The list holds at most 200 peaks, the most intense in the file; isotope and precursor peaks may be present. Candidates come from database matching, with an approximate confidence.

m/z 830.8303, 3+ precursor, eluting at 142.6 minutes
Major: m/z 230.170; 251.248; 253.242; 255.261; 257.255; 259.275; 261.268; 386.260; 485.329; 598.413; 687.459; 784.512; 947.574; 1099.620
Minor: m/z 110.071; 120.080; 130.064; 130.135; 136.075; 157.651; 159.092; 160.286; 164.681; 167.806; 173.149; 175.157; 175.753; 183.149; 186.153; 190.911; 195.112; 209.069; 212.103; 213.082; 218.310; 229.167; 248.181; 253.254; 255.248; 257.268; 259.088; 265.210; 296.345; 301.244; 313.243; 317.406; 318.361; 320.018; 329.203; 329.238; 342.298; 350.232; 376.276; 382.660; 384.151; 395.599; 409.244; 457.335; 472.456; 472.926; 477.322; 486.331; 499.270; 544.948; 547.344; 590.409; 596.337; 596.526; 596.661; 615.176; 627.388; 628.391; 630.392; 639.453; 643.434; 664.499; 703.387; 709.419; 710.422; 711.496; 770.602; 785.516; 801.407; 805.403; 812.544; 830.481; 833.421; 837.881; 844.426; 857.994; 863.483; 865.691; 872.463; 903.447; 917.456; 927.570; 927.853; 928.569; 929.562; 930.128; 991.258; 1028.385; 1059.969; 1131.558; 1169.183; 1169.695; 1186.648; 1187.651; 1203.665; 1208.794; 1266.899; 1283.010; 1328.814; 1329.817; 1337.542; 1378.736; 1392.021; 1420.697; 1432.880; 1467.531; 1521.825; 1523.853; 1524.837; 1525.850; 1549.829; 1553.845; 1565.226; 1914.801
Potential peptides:
  [TMT6plex]-VGVIITDGDSK[TMT6plex]YPPLTK[TMT6plex] (prob. 0.99)
Formula: C106[13C]12H195N22[15N]3O32 | Bond coverage: 15 of 16 | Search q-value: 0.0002 | Protein: Uncharacterized protein (MGAL_10B005637, A0A8B6FYG0) | Position in protein: 550-566 | Taxon: Mytilus galloprovincialis | Neutral mass: 2489.469 Da
Peak annotations:
ion	m/z
y5	784.512
tag ion	230.170
y4	687.459
b4	598.413
b2	386.260
b3	485.329
b9	1099.620
y6	947.574
y1	376.276
a1	301.244
b1	329.238
b5	711.496
b7	927.570
a3	457.335
y2	477.322
imm(Y)	136.075
b10	1186.648
y3	590.409
reporter	130.135
b6	812.544
internal PPLT	409.244
y6-H2O	929.562
b3 iso1	486.331
b7 iso1	928.569
y5 iso1	785.516
b10 iso1	1187.651

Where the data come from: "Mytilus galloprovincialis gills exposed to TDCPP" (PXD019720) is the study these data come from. Sampled organism(s): Mytilus galloprovincialis. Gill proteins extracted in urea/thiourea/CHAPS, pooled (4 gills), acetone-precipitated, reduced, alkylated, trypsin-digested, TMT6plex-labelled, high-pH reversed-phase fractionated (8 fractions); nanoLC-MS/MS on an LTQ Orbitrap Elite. Sample conditions: run type: fraction series; material: gills; mixed conditions: control, solvent control (acetone) and TDCPP 10 µg/L at 7 and 28 days; extract: high pH reversed-phase peptide fraction; fraction: fraction 7. The digestion used trypsin. Mass spectrometer: LTQ Orbitrap Elite.